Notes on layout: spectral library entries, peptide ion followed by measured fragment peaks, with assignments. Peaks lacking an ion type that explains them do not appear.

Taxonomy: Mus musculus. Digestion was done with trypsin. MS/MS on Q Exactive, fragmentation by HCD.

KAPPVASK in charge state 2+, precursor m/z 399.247
60.045 14 Imm-S
70.066 62 Imm-P
72.081 41 Imm-V
84.081 100 Imm-K-NH3
101.108 13 a(1)
129.103 100 y(1)-H2O
130.086 21 y(1)-NH3
147.113 32 y(1)
200.139 8 b(2)
299.683 24 y(6)++
501.305 7 y(5)
598.353 29 y(6)
669.391 6 y(7)
Estimated confidence: 95%

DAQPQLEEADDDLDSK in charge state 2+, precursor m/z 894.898
129.102 9 y(1)-H2O
159.077 38 a(2)
187.072 55 b(2)
200.103 11 internal AQ
226.119 72 internal QP
234.145 31 y(2)
297.121 14 b(3)-H2O
315.130 35 b(3)
339.203 41 internal PQL
349.174 13 y(3)
522.238 77 b(5)-H2O
737.835 86 y(13)++
878.385 27 y(8)
1007.426 21 y(9)
1136.464 33 y(10)
1249.559 52 y(11)
1474.660 100 y(13)
Estimated confidence: 99%

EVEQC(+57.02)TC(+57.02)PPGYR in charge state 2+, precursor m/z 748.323
133.044 18 Imm-C(cam)
136.077 13 Imm-Y
175.120 36 y(1)
201.124 51 a(2)
211.109 22 b(2)-H2O
229.119 22 b(2)
240.100 23 internal EQ-H2O
258.109 28 internal EQ
492.256 18 y(4)
589.309 100 y(5)
850.387 29 y(7)
1010.423 53 y(8)
1138.483 16 y(9)
1267.511 18 y(10)
Estimated confidence: 99%